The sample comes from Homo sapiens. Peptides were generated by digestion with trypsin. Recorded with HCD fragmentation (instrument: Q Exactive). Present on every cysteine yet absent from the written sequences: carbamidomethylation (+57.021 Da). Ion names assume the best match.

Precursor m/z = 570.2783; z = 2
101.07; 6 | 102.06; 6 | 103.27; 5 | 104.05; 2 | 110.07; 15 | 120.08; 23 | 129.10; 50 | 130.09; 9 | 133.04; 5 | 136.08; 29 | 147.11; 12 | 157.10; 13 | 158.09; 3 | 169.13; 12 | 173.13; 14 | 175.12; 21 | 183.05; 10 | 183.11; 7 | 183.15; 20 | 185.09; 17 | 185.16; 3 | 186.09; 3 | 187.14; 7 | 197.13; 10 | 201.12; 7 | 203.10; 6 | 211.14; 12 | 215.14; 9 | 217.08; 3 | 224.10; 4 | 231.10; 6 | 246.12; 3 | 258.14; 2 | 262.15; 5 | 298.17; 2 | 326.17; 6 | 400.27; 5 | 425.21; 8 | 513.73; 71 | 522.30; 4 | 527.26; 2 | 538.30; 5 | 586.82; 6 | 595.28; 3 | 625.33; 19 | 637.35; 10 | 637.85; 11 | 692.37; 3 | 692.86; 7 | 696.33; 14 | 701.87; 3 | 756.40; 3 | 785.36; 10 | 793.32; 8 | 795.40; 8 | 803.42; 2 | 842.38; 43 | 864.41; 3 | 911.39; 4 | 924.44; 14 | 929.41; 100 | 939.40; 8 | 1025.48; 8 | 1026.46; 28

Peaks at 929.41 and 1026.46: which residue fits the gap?
It works out to 97.05, which fits proline (P) (residue mass 97.05).

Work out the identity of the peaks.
{"175.12": "y1", "425.21": "y3", "538.30": "y4", "625.33": "y5", "785.36": "y6", "842.38": "y7", "929.41": "y8", "1026.46": "y9", "513.73": "y9(2+)", "211.14": "b2", "298.17": "b3", "158.09": "y1-17", "911.39": "y8-18", "183.15": "a2", "157.10": "internal-PS-28", "173.13": "internal-SL-28", "183.11": "internal-SL-18", "185.09": "internal-PS", "201.12": "internal-SL", "133.04": "imm C(cam)", "136.08": "imm Y"}

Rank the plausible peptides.
LPSGCSLSYR
ID confidence: 0.99
Further peaks fit a co-eluting peptide: ITEVTSEGFR/2 at m/z 569.79, with b2 215.14, y5 595.28, y6 696.33, y7 795.40, y8 924.44, y9 1025.48